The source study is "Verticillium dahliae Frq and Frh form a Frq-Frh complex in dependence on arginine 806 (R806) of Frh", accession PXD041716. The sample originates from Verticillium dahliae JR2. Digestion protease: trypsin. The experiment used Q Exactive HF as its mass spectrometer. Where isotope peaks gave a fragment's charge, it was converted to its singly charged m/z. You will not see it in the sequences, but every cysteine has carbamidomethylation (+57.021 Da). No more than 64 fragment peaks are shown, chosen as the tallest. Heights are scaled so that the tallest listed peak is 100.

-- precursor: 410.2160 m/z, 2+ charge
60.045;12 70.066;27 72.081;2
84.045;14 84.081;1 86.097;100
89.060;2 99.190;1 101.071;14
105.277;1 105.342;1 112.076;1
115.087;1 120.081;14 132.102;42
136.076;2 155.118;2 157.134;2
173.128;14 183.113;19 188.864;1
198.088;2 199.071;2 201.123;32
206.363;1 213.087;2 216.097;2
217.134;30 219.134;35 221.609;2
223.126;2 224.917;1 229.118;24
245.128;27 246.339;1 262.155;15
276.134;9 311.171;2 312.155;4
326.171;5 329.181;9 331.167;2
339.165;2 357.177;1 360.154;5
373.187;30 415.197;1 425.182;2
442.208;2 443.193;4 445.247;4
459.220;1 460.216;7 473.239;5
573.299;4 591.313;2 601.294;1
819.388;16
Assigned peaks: 60.045: immonium S | 70.066: immonium P | 84.045: immonium Q-NH3 | 86.097: immonium L/I | 101.071: immonium Q | 120.081: immonium F | 132.102: y1 | 198.088: internal-QS-H2O | 201.123: a2 | 213.087: internal-DP | 216.097: internal-QS | 217.134: internal-PF-CO | 219.134: y2 | 229.118: b2 | 245.128: internal-PF | 276.134: internal-FQ | 326.171: b3 | 329.181: y3-H2O | 360.154: internal-DPF | 373.187: internal-PFQ | 445.247: a4 | 460.216: internal-PFQS | 473.239: b4 | 573.299: y5-H2O | 591.313: y5 | 601.294: b5
Likeliest peptide: LDPFQSL
Posterior probability: 0.95
Next best: none close
Chemical formula: C38H58N8O12 | Bond coverage: 5 of 6 | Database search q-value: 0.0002 | Specificity: one end was not made by the enzyme | Residues the ladder does not order: L1-D2